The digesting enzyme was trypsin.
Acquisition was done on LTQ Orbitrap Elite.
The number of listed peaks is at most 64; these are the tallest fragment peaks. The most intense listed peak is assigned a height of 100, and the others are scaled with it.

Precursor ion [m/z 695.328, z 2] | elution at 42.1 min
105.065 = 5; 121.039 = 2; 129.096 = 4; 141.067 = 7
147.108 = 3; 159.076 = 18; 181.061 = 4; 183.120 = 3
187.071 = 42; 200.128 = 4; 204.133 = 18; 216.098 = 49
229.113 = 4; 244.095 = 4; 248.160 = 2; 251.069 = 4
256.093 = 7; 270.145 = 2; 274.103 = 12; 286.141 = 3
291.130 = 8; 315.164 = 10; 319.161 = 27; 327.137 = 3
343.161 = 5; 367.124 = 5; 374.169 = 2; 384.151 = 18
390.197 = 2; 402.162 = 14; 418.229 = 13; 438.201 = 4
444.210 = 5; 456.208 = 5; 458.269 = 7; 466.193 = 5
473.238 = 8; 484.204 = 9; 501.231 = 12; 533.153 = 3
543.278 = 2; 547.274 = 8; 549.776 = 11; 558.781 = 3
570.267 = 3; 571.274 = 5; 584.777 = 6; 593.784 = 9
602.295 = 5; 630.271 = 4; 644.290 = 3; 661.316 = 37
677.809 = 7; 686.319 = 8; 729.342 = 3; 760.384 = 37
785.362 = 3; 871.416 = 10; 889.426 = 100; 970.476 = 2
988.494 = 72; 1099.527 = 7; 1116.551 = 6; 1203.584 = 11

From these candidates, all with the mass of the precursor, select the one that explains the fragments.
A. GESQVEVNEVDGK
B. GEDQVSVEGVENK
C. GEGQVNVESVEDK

A

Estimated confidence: confident
Peak assignments:
159.076: a2+
187.071: b2+
204.133: y2+
216.098: int. SQ
244.095: int. NE
256.093: b3-H2O+
274.103: b3+
315.164: int. SQV
319.161: y3+
343.161: int. EVN
374.169: a4+
384.151: b4-H2O+
402.162: b4+
418.229: y4+
444.210: int. ESQV
473.238: a5+
484.204: b5-NH3+
501.231: b5+
547.274: y5+
549.776: y10-H2O++
558.781: y10++
593.784: y11-NH3++
602.295: y11++
630.271: b6+
644.290: y6-NH3+
661.316: y6+
686.319: precursor-H2O++
729.342: b7+
760.384: y7+
871.416: y8-H2O+
889.426: y8+
970.476: y9-H2O+
988.494: y9+
1099.527: y10-NH3+
1116.551: y10+
1203.584: y11+